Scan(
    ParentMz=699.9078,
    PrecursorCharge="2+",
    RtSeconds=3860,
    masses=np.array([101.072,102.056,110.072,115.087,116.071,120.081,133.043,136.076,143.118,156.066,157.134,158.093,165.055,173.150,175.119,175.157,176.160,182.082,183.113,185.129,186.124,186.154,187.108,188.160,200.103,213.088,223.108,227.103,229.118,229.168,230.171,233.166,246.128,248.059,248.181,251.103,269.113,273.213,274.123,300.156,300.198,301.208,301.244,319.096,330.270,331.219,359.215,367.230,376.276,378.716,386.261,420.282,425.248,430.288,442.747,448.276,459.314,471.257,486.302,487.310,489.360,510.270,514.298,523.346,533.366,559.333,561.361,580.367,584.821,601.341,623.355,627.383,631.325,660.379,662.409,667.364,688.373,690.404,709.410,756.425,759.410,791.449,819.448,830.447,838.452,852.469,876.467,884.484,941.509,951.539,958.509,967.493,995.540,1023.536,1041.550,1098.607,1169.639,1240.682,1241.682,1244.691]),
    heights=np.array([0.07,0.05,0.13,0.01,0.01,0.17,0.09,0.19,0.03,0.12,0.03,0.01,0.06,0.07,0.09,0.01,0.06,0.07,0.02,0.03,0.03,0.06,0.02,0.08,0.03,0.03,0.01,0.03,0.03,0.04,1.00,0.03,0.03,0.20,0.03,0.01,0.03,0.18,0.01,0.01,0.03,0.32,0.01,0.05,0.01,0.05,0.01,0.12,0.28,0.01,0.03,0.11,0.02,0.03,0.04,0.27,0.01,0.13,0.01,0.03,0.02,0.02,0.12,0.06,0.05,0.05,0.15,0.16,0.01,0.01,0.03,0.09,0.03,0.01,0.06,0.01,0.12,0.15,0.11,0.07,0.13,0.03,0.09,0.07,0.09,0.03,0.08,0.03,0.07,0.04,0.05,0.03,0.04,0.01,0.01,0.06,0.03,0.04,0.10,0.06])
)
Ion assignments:
m/z 376.276: y1 +K[TMT6plex]
m/z 523.346: y2 +F
m/z 580.367: y3 +G
m/z 709.410: y4 +E
m/z 838.452: y5 +E
m/z 951.539: y6 +L
m/z 1098.607: y7 +F
m/z 301.208: b1 +[TMT6plex]-A
m/z 448.276: b2 +F
m/z 561.361: b3 +L
m/z 690.404: b4 +E
m/z 819.448: b5 +E
m/z 876.467: b6 +G
m/z 1023.536: b7 +F
m/z 273.213: a1
m/z 420.282: a2
m/z 533.366: a3
m/z 662.409: a4
m/z 791.449: a5
m/z 995.540: a7
m/z 102.056: immonium E
m/z 120.081: immonium F
m/z 230.171: intact tag
Rank 1: [TMT6plex]-AFLEEGFK[TMT6plex], probability 0.99
PTMs: a TMT 6/10/11-plex tag on the N-terminus and a TMT 6/10/11-plex tag on K8
Calculated mass: 1397.7960 Da
Neutral mass: 1397.801 Da

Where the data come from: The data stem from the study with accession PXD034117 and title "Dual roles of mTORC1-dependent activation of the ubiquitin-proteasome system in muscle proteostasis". The analysed material came from Mus musculus. Conditions of this sample: material: skeletal muscle. The proteins were cleaved with trypsin. Analysis was carried out on Q Exactive HF.